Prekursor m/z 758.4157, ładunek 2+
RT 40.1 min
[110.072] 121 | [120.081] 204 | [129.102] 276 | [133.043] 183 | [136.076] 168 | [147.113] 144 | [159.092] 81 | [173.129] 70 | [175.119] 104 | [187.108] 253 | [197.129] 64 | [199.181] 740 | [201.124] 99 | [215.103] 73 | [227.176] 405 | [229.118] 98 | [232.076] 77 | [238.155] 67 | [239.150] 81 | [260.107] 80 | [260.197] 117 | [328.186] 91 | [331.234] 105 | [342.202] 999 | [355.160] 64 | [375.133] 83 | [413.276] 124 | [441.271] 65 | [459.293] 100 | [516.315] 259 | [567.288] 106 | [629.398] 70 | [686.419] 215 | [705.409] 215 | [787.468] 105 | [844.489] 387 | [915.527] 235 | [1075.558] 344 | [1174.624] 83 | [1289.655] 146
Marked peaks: y1-H2O (129.102), immonium C(cam) (133.043), y1 (147.113), DV-CO internal (187.108), a2 (199.181), LD-CO internal (201.124), DV internal (215.103), b2 (227.176), LD internal (229.118), C(cam)A internal (232.076), VC(cam) internal (260.107), y2 (260.197), LDV internal (328.186), y3 (331.234), b3 (342.202), DVC(cam) internal (375.133), a4 (413.276), b4 (441.271), y5 (459.293), y6 (516.315), y7 (629.398), y8 (686.419), y9 (787.468), y10 (844.489), y11 (915.527), y12 (1075.558), y13 (1174.624), y14 (1289.655)
Peptide call: ILDVC(cam)AGTGLGGAALK (prob. 0.99)
Modified residues: carbamidomethylation on C5; Chemical formula: C65H114N18O21S; Calculated mass: 1514.8127 Da; Intensity explained: 82%; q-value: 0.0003; Order taken from the database: G12-A13

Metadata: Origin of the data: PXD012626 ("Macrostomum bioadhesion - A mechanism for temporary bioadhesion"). Material from Macrostomum lignano was analysed. Recorded for this sample: strain: DV1. Digest: trypsin. Acquisition details: instrument Q Exactive, fragmentation HCD.